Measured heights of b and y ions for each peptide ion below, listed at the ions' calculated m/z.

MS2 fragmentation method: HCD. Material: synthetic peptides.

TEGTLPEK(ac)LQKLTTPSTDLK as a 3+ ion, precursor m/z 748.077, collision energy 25
147.1128	1	y(1)+
231.0975	32	b(2)+
260.1969	7	y(2)+
288.1190	7	b(3)+
389.1667	10	b(4)+
502.2508	7	b(5)+
552.3190	2	y(10)++
660.3563	10	y(6)+
672.8903	1	y(12)++
741.4141	3	b(13)++
757.9431	4	y(13)++
761.4039	5	y(7)+
822.4644	2	y(14)++
862.4517	9	y(8)+
870.9907	100	y(15)++
927.5328	19	y(16)++
975.5357	4	y(9)+
978.0566	7	y(17)++
1006.5673	64	y(18)++
1071.0886	2	y(19)++
1103.6306	2	y(10)+
1231.6892	1	y(11)+

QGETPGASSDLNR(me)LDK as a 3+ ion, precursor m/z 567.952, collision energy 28
147.1128	2	y(1)+
186.0873	2	b(2)+
262.1397	2	y(2)+
315.1299	2	b(3)+
386.7374	4	y(6)++
487.7669	3	y(8)++
531.2829	8	y(9)++
566.8015	6	y(10)++
595.3122	16	y(11)++
643.8386	100	y(12)++
659.3835	4	y(5)+
694.3624	11	y(13)++
758.8837	3	y(14)++
772.4676	5	y(6)+
778.3710	2	b(15)++
787.3945	5	y(15)++
887.4945	4	y(7)+
974.5266	5	y(8)+
1061.5586	4	y(9)+
1189.6172	3	y(11)+

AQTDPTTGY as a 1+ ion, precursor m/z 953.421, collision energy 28
182.0812	2	y(1)+
200.1030	13	b(2)+
239.1026	1	y(2)+
301.1506	3	b(3)+
340.1503	11	y(3)+
416.1776	12	b(4)+
441.1980	3	y(4)+
513.2303	3	b(5)+
538.2507	100	y(5)+
614.2780	10	b(6)+
653.2777	10	y(6)+
715.3257	17	b(7)+
754.3254	9	y(7)+
772.3472	9	b(8)+

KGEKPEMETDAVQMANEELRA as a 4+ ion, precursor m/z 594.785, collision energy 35
186.1237	3	b(2)+
246.1561	16	y(2)+
315.1663	6	b(3)+
359.2401	31	y(3)+
366.1878	2	y(6)++
400.7022	2	b(7)++
443.2613	15	b(4)+
465.2235	5	b(8)++
467.2266	3	y(8)++
488.2827	29	y(4)+
515.7473	8	b(9)++
549.2568	2	b(15)+++
573.2608	58	b(10)++
608.7794	100	b(11)++
617.3253	27	y(5)+
658.3135	30	b(12)++
669.3566	6	b(6)+
722.3428	21	b(13)++
731.3682	70	y(6)+
800.3971	6	b(7)+
802.4053	51	y(7)+
929.4397	5	b(8)+
933.4459	31	y(8)+
1061.5044	4	y(9)+
1216.5514	6	b(11)+
1315.6199	3	b(12)+

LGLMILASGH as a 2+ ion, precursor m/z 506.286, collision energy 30
156.0768	33	y(1)+
171.1128	19	b(2)+
213.0982	26	y(2)+
284.1969	76	b(3)+
299.1714	3	y(6)++
300.1302	49	y(3)+
364.6916	4	y(7)++
371.1674	63	y(4)+
415.2374	31	b(4)+
484.2514	100	y(5)+
528.3214	10	b(5)+
597.3355	94	y(6)+
728.3760	65	y(7)+
841.4600	11	y(8)+
898.4815	36	y(9)+

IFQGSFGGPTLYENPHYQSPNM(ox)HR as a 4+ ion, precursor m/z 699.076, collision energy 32
175.1190	17	y(1)+
261.1598	32	b(2)+
312.1779	7	y(2)+
335.6581	4	y(5)++
379.1741	2	y(6)++
389.2183	12	b(3)+
446.2398	4	b(4)+
459.2133	5	y(3)+
524.7351	4	y(8)++
533.2719	5	b(5)+
563.5793	4	y(13)+++
573.2562	2	y(4)+
593.2645	27	y(9)++
601.2740	4	y(14)+++
641.7909	64	y(10)++
667.3075	21	y(16)+++
670.3090	23	y(5)+
686.3146	2	y(17)+++
698.8124	19	y(11)++
705.3218	1	y(18)+++
737.3617	3	b(7)+
754.3446	15	y(19)+++
757.3410	26	y(6)+
763.3337	37	y(12)++
794.3832	11	b(8)+
844.8654	100	y(13)++
885.3995	25	y(7)+
901.4073	39	y(14)++
951.9312	21	y(15)++
992.4836	11	b(10)+
1000.4576	15	y(16)++
1028.9684	7	y(17)++
1048.4629	28	y(8)+
1057.4790	12	y(18)++
1131.0133	3	y(19)++
1174.5293	1	y(20)++
1185.5219	5	y(9)+
1203.0400	1	y(21)++
1282.5746	12	y(10)+
1396.6176	2	y(11)+
1525.6600	1	y(12)+

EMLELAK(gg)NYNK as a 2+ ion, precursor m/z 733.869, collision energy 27
147.1128	10	y(1)+
261.0904	58	b(2)+
261.1557	18	y(2)+
374.1744	24	b(3)+
424.2191	13	y(3)+
426.2221	2	y(6)++
482.7642	10	y(7)++
503.2170	28	b(4)+
538.2620	43	y(4)+
547.2855	7	y(8)++
603.8275	28	y(9)++
616.3011	8	b(5)+
687.3382	8	b(6)+
780.3999	55	y(5)+
851.4370	100	y(6)+
929.4761	7	b(7)+
964.5211	75	y(7)+
1043.5190	2	b(8)+
1093.5636	58	y(8)+
1206.6477	32	y(9)+
1320.6252	2	b(10)+

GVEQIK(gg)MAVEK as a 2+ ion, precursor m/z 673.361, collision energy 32
147.1128	34	y(1)+
157.0972	44	b(2)+
276.1554	32	y(2)+
286.1397	20	b(3)+
375.2238	26	y(3)+
410.2233	4	y(6)++
414.1983	19	b(4)+
446.2609	45	y(4)+
466.7653	7	y(7)++
527.2824	11	b(5)+
530.7946	3	y(8)++
577.3014	66	y(5)+
595.3159	12	y(9)++
644.8501	8	y(10)++
769.4203	5	b(6)+
819.4393	100	y(6)+
900.4608	4	b(7)+
932.5234	69	y(7)+
971.4979	7	b(8)+
1060.5819	29	y(8)+
1070.5663	5	b(9)+
1189.6245	31	y(9)+

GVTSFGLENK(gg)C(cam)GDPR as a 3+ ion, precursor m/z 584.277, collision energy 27
157.0972	11	b(2)+
175.1190	2	y(1)+
258.1448	5	b(3)+
272.1717	100	y(2)+
444.2201	4	y(4)+
480.7194	2	y(7)++
545.2407	2	y(8)++
601.7828	2	y(9)++
604.2508	11	y(5)+
630.2935	12	y(10)++
703.8277	15	y(11)++
747.3437	9	y(12)++
797.8676	18	y(13)++
846.3887	3	y(6)+
960.4316	6	y(7)+
1089.4741	7	y(8)+
1259.5797	2	y(10)+

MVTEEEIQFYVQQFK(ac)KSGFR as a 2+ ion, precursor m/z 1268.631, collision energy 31
175.1190	15	y(1)+
231.1162	19	b(2)+
322.1874	3	y(2)+
332.1638	14	b(3)+
379.2088	22	y(3)+
461.2065	15	b(4)+
466.2408	53	y(4)+
590.2490	28	b(5)+
594.3358	33	y(5)+
719.2916	68	b(6)+
764.4413	35	y(6)+
788.9172	13	y(12)++
832.3757	29	b(7)+
852.9465	16	y(13)++
909.4885	23	y(14)++
911.5098	39	y(7)+
960.4343	17	b(8)+
974.0098	13	y(15)++
1038.5311	12	y(16)++
1039.5684	49	y(8)+
1103.0524	5	y(17)++
1107.5027	20	b(9)+
1153.5762	29	y(18)++
1167.6270	100	y(9)+
1266.6953	83	y(10)+
1270.5660	5	b(10)+
1429.7587	98	y(11)+
1576.8270	91	y(12)+
1704.8856	79	y(13)+
1817.9697	20	y(14)+